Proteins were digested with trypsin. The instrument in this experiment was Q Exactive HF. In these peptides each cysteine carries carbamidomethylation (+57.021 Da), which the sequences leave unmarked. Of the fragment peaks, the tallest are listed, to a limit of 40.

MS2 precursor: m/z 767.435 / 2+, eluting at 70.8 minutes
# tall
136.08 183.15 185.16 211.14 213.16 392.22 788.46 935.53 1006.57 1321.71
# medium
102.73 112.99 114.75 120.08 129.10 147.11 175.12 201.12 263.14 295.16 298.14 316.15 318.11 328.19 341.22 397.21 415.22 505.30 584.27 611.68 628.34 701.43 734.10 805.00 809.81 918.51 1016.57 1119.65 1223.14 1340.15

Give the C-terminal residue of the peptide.
The residue is arginine (R).

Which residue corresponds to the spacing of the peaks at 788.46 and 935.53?
A residue mass of 147.07, that of phenylalanine (F), matches the observed gap of 147.07.

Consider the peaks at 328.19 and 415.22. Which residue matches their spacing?
The residue matching the gap of 87.03 is serine (S), residue mass 87.03.

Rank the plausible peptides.
VLDSIAFSTLVVNR 99%

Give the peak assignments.
ion	m/z
F immonium	120.08
y1	175.12
a2	185.16
internal SI	201.12
b2	213.16
internal LDS-H2O	298.14
internal LDS	316.15
b3	328.19
b4-H2O	397.21
b4	415.22
y6	701.43
y7	788.46
y8-NH3	918.51
y8	935.53
y9	1006.57
y10	1119.65
y12	1321.71

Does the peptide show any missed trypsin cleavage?
It has none.

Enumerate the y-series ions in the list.
y1, y6, y7, y8, y9, y10 and y12.

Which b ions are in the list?
b2, b3 and b4.

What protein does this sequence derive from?
Myotubularin-related protein 13-like (LOC116295997, A0A6P8I4X6, Actinia tenebrosa), residues 423 to 436.